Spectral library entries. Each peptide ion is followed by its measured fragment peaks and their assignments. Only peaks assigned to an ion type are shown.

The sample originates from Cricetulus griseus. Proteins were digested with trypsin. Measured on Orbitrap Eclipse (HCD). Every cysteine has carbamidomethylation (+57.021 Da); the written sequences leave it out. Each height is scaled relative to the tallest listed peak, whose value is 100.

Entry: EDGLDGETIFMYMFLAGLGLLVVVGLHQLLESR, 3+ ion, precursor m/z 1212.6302
[302.10]=32 <b3>
[397.17]=26 <b4-H2O>
[512.19]=26 <b5-H2O>
[530.21]=19 <b5>
[716.28]=25 <b7>
[745.42]=18 <y6>
[799.31]=49 <b8-H2O>
[817.31]=25 <b8>
[882.47]=30 <y7>
[912.39]=21 <b9-H2O>
[937.57]=26 <y18^2+>
[1052.59]=74 <y9>
[1059.46]=21 <b10-H2O>
[1133.15]=24 <y21^2+>
[1151.65]=100 <y10>
[1214.68]=43 <y22^2+>
[1250.73]=83 <y11>
[1280.21]=39 <y23^2+>
[1349.79]=55 <y12>
[1353.75]=53 <y24^2+>
[1462.88]=46 <y13>
[1632.98]=71 <y15>
[1803.08]=78 <y17>
[1874.12]=45 <y18>
Chance of being right: 99%

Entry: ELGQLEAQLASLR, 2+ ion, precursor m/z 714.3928
[175.12]=14 <y1>
[186.09]=42 <int GQ>
[201.12]=8 <int SL>
[215.14]=43 <a2>
[225.12]=17 <b2-H2O>
[242.15]=26 <int QL>
[243.13]=18 <b2>
[288.20]=7 <y2>
[299.17]=31 <int LGQ>
[375.23]=19 <y3>
[410.20]=23 <b4-H2O>
[428.21]=12 <b4>
[446.27]=22 <y4>
[523.29]=11 <b5-H2O>
[555.81]=7 <y10-H2O^2+>
[559.36]=21 <y5>
[687.42]=27 <y6>
[758.45]=67 <y7>
[887.49]=100 <y8>
[1000.58]=71 <y9>
[1128.63]=7 <y10>
[1168.63]=7 <y11-NH3>
[1185.65]=32 <y11>
Chance of being right: 99%

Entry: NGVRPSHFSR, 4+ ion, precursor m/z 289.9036
[175.12]=55 <y1>
[244.12]=21 <y6^3+>
[262.15]=23 <y2>
[273.64]=48 <y4^2+>
[296.16]=100 <y7^3+>
[317.16]=56 <y5^2+>
[329.18]=51 <y8^3+>
[348.19]=33 <y9^3+>
[365.69]=82 <y6^2+>
[409.22]=84 <y3>
[546.28]=18 <y4>
[633.31]=13 <y5>
Chance of being right: 99%

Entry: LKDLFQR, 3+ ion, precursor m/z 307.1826
[101.07]=10 <imm(Q)>
[120.08]=100 <imm(F)>
[175.12]=17 <y1>
[286.15]=28 <y2-NH3>
[303.18]=60 <y2>
[357.21]=13 <b3>
[395.21]=13 <y6-NH3^2+>
[403.73]=22 <y6^2+>
[450.25]=24 <y3>
[678.35]=22 <y5>
Chance of being right: 99%